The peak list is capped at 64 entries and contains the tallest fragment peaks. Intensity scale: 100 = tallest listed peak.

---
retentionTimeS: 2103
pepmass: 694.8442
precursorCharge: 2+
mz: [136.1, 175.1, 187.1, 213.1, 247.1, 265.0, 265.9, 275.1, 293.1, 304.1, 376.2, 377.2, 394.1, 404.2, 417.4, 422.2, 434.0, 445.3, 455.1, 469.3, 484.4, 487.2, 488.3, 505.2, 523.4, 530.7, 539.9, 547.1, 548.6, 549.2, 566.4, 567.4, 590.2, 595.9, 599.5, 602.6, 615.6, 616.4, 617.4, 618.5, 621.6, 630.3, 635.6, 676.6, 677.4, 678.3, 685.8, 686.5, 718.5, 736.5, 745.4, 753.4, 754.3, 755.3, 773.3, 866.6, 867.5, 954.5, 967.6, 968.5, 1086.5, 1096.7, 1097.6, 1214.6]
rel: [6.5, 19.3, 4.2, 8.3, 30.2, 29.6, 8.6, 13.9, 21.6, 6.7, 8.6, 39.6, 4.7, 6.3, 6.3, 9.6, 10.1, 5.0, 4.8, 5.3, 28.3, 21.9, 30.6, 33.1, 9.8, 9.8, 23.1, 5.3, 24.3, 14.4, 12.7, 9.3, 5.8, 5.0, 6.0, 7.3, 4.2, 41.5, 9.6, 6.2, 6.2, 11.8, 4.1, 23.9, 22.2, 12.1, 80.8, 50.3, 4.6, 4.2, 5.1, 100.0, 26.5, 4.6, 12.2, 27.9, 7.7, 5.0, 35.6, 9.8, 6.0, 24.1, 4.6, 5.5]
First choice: EYETIHQALER
Chance of being right: 0.99
Competing matches: none in contention
Calculated monoisotopic mass: 1387.6732 Da
Share of listed intensity explained: 66%
Cleavages seen: 10 of 10
Neutral mass: 1387.674 Da
Order not fixed by the main ion series: none
Peak labels:
175.1: y1
304.1: y2
417.4: y3
488.3: y4
616.4: y5
753.4: y6
377.2: y6(2+)
866.6: y7
434.0: y7(2+)
967.6: y8
484.4: y8(2+)
1096.7: y9
630.3: y10(2+)
293.1: b2
422.2: b3
773.3: b6
1214.6: b10
736.5: y6-NH3
539.9: y9-H2O(2+)
275.1: b2-H2O
404.2: b3-H2O
505.2: b4-H2O
954.5: b8-H2O
265.0: a2
394.1: a3
685.8: p-H2O(2+)
136.1: immonium Y
617.4: y5 13C
754.3: y6 13C
867.5: y7 13C
968.5: y8 13C
1097.6: y9 13C

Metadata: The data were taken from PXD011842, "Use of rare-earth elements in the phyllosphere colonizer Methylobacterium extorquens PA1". The sample was prepared from Methylorubrum extorquens PA1. Sample details: strain: PA1; material: bacterial cells. The proteins were cleaved with trypsin. How were the spectra acquired? On Orbitrap Fusion, using HCD. Fragment masses are of low resolution, good to about 0.5 m/z.